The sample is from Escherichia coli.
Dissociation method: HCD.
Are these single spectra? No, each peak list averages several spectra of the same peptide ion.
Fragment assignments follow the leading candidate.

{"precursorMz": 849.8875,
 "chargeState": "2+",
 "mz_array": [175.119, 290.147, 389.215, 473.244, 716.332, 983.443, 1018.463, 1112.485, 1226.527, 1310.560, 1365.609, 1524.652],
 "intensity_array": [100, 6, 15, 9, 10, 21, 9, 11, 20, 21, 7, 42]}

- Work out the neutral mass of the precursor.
  The m/z less the proton mass (1.00728), all multiplied by 2, is 1697.760 Da.

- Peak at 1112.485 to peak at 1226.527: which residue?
  The gap comes to 114.042. The residue that fits is asparagine (N), residue mass 114.043.

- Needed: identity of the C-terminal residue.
  The residue is arginine (R).

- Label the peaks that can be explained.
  [(175.119, "y1 +R"), (290.147, "y2 +D"), (389.215, "y3 +V"), (983.443, "y8"), (1112.485, "y9 +E"), (1226.527, "y10 +N"), (473.244, "b4"), (716.332, "b6 +NE"), (1018.463, "b9 +TSN"), (1310.560, "b11 +YE"), (1524.652, "b13 +VD"), (1365.609, "y11-17")]

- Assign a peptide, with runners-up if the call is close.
  1) STQRNETSNYEVDR, confident

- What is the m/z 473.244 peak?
  m/z 473.244 is identified as b4, representing the first 4 residues (STQR), charge 1+.

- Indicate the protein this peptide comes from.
  Flagellar M-ring protein (fliF, P25798), residues 349 to 362.

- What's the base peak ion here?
  The signal at m/z 175.119 corresponds to y1, namely the last residue (R), charge 1+.